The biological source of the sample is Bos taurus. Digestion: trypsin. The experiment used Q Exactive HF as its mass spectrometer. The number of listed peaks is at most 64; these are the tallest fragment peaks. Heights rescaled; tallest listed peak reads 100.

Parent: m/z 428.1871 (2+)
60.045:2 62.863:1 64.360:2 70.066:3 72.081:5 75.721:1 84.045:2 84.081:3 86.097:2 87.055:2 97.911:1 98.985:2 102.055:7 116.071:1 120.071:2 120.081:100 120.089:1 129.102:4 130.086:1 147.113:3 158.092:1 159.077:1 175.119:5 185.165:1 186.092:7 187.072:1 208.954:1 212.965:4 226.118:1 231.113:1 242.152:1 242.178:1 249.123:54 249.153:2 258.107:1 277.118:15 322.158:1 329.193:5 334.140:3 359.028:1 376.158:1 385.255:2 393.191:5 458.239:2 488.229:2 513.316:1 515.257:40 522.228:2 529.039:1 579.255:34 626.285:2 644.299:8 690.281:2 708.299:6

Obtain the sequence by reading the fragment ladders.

The precursor m/z of 428.1871 at charge 2+ translates to a neutral mass of 854.360 Da.

y ions in order from the C-terminus, measured from water plus a proton (19.018):
y1 175.119: +156.101 = R
y2 322.158: +147.039 = M(+15.99)
y3 393.191: +71.033 = A
y? 579.255: +186.064 = a gap that fits W, or A + D, or E + G (order open)
y? 708.299: +129.044 = E
Mass difference, last y ion to MH+: 147.07 = F

b series (read from the N-terminus; start 1.007, a proton):
b2 277.118: +276.111 = a gap that fits E + F (order open)
b3 334.140: +57.022 = G

b 334.140 plus y 393.191 differs from the neutral mass plus two protons by 129.04 = E

The match is FEGEAM[Oxidation]R (calculated mass 854.359 Da).

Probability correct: 99%
Peak labels:
ion	m/z
imm F	120.08
a(2)+	249.12
y(5)-CH4SO+	515.26
y(5)+	579.26
b(2)+	277.12
y(6)-CH4SO+	644.30
imm E	102.06
y(6)+	708.30
y(3)+	393.19
y(1)+	175.12
y(3)-CH4SO+	329.19
b(3)+	334.14
imm E-H2O	84.05
y(4)-CH4SO+	458.24
y(6)-H2O+	690.28
internal EG	187.07
internal EG-CO	159.08
y(1)-NH3+	158.09
internal GEA	258.11
y(2)+	322.16